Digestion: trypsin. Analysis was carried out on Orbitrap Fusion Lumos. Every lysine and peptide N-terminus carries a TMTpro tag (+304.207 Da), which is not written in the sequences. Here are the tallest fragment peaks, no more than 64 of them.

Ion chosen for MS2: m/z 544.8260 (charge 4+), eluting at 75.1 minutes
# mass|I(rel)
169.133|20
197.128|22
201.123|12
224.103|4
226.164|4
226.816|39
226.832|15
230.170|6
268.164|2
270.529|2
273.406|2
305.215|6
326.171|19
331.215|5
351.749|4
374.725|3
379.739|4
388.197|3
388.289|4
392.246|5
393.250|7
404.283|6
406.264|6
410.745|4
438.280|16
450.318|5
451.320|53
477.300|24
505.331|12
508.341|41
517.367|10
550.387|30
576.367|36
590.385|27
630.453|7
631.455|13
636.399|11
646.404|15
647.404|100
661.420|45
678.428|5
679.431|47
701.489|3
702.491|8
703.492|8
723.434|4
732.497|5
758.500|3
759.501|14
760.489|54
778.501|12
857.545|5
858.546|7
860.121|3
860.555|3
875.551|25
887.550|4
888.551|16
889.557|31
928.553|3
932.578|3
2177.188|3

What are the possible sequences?
TAIAPVITIDGPSGAGK
Chance of being right: 0.98
Competing matches: none in contention

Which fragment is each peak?
451.32 (y1), 661.42 (b4), 508.34 (y2), 590.39 (b3), 477.30 (b2), 636.40 (y4), 305.22 (whole tag), 406.26 (b1), 857.55 (b6), 410.75 (y6^2), 723.43 (y5), 226.16 (y1^2), 268.16 (APV internal)

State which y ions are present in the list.
y1, y2, y4, y5 and y6.

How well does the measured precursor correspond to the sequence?
Error -0.5 ppm vs. calculated m/z 544.8263.